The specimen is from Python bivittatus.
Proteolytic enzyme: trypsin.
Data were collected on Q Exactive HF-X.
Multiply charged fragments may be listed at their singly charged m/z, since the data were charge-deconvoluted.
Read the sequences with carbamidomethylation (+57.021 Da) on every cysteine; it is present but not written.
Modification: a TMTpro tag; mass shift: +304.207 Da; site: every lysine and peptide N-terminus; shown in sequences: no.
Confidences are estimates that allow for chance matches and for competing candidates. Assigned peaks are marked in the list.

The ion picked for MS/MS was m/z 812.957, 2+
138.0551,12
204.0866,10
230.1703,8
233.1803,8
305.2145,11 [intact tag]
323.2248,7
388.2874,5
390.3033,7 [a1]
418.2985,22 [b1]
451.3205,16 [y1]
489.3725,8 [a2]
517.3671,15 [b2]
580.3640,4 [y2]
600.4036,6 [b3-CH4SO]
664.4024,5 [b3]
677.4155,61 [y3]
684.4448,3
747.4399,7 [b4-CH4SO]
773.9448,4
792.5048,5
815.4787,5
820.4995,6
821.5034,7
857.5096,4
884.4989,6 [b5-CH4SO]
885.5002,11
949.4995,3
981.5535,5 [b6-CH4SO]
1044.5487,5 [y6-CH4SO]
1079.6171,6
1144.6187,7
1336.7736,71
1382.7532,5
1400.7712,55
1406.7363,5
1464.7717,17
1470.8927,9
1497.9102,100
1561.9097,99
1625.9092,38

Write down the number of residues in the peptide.
8 residues.

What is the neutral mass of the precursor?
The m/z less the proton mass (1.00728), all multiplied by 2, is 1623.899 Da.

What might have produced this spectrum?
1. LVM(+15.99)M(+15.99)HPEK | 99%

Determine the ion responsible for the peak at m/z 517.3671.
mz=517.3671; ion=b2; description=the first 2 residues (LV), charge 1+